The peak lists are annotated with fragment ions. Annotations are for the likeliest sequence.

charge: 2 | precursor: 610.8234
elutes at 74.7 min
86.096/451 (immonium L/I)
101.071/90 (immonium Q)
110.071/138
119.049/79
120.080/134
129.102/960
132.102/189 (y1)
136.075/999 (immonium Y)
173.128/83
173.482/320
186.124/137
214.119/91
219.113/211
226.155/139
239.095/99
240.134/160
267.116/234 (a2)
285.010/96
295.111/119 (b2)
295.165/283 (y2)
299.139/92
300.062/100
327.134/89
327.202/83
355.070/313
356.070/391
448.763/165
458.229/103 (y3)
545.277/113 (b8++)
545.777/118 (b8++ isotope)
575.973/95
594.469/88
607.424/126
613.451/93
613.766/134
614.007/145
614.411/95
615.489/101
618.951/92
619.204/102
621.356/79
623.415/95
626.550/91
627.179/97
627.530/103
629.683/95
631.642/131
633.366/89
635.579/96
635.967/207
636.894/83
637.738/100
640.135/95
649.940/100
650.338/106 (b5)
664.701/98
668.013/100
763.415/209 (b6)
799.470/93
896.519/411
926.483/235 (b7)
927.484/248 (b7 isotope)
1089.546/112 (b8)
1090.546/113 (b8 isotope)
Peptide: YMQKVIYYL, probability 98%
Molecular formula: C60H89N11O14S | Precursor error: +0.9 ppm | Measured neutral mass: 1219.632 Da | Residues the ladder does not order: Y1-M2, Q3-V5

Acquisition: The sample was sourced from Homo sapiens. Recorded for this sample: run type: fraction series; strain: SK-N-MC expressing HLA-A*02:01; material: cells; health: Ewing sarcoma; treatment: interferon gamma; dose: 100 IU/mL; time: 24 h; extract: HLA class I peptides (bb7.2 immunoprecipitation); fraction: 8. There was no protease digestion in this experiment. For these measurements the instrument was Orbitrap Fusion and fragmentation was done by HCD.